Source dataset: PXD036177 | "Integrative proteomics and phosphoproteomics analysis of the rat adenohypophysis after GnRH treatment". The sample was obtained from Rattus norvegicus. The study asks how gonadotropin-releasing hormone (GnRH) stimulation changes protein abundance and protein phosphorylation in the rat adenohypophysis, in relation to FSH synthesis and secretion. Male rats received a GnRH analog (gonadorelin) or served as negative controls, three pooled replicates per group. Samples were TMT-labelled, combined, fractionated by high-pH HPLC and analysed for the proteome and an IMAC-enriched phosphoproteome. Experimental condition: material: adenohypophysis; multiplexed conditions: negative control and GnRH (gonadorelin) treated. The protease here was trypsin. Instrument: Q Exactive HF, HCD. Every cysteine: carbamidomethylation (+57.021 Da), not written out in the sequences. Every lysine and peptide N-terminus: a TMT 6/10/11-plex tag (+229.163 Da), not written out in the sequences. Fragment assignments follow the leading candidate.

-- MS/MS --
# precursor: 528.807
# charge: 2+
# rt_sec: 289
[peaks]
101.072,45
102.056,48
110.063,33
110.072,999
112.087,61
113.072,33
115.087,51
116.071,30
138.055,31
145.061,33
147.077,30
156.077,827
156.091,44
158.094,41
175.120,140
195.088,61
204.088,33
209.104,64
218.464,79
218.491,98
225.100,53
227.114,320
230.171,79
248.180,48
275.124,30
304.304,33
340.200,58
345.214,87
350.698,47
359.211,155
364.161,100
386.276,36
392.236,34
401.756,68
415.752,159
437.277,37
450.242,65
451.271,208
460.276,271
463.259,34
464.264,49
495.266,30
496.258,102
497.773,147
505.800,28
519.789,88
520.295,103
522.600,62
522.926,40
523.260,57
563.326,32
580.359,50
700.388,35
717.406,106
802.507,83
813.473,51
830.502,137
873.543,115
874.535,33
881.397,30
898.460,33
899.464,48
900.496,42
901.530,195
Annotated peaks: y1 = 156.077; y2 = 227.114; y3 = 340.200; b1 = 386.276; b3 = 580.359; b4 = 717.406; b4(2+) = 359.211; b5 = 830.502; b5(2+) = 415.752; b6 = 901.530; b6(2+) = 451.271; y2-H2O = 209.104; b3-NH3 = 563.326; b4-NH3 = 700.388; b4-NH3(2+) = 350.698; b5-NH3 = 813.473; a5 = 802.507; a6 = 873.543; p-NH3(2+) = 520.295; internal-GH = 195.088; internal-HH = 275.124; imm(H) = 110.072; imm(R-NH3) = 112.087; whole tag = 230.171
Call: RGHHLAH [strong]
PTMs: only the fixed ones
Elemental formula: C43[13C]4H74N17[15N]O10
Matched intensity: 63%
Protein: Secretogranin-1 (Chgb, O35314)
Taxon: Rattus norvegicus
Precursor neutral mass: 1055.599 Da
Cleavage: one end was not made by the enzyme